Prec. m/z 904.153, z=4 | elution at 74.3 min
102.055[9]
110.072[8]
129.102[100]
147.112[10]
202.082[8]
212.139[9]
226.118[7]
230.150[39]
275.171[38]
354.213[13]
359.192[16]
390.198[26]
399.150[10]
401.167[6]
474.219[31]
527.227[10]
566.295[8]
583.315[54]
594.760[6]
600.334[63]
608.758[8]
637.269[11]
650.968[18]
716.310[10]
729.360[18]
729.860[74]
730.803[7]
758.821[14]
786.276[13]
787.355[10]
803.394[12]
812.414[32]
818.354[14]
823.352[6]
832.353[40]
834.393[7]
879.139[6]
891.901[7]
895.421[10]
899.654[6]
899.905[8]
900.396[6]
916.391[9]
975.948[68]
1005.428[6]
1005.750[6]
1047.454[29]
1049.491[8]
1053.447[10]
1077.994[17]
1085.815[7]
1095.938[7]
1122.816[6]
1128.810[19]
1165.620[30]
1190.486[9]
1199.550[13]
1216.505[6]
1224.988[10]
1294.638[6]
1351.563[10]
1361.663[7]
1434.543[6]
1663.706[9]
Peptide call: TKEDPTDEHYGWGFPADDEEEPGAKPDPLN(+0.98)GAK
Estimated probability: 0.99
Modifications: deamidation on N30
Share of listed intensity explained: 77%
Bonds covered: 19 of 32
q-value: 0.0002
Protein: GST C-terminal domain-containing protein (AXG93_369s1470, A0A176VTV8)
Precursor neutral mass: 3612.583 Da
Annotated peaks: 102.055 imm E | 110.072 imm H | 129.102 y1-H2O | 147.112 y1 | 212.139 b2-H2O | 226.118 int. PGA | 230.150 b2 | 275.171 y3 | 354.213 int. PGAK | 359.192 b3 | 390.198 y4 | 399.150 int. PADD | 474.219 b4 | 527.227 b9²⁺ | 566.295 int. PGAKPD | 583.315 y12²⁺ | 600.334 y6 | 608.758 b10²⁺ | 637.269 b11²⁺ | 650.968 y19³⁺ | 758.821 b13²⁺ | 812.414 y8 | 823.352 b14-H2O²⁺ | 832.353 b14²⁺ | 834.393 y16²⁺ | 891.901 y17²⁺ | 899.654 p-H2O⁴⁺ | 899.905 p-H2O⁴⁺ M+1 | 916.391 b8 | 975.948 y19²⁺ | 1005.428 b27³⁺ | 1047.454 y29³⁺ | 1049.491 y20²⁺ | 1053.447 b9 | 1077.994 y21²⁺ | 1095.938 b19²⁺ | 1128.810 y31³⁺ | 1165.620 y12 | 1199.550 y23²⁺ | 1216.505 b10 | 1224.988 b21²⁺ | 1663.706 b14

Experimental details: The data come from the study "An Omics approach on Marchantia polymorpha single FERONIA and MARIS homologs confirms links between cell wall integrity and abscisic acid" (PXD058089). Organism(s): Marchantia polymorpha. Sample conditions: run type: fraction series; material: thallus with rhizoids; pooled conditions: Tak-1, Tak-2, Mpfer-1, Mpmri-1; extract: strong cation exchange fractionation; fraction: SCX fraction 7. Protease used: trypsin. Peptides were fragmented with HCD and the spectra were recorded on Q Exactive Plus.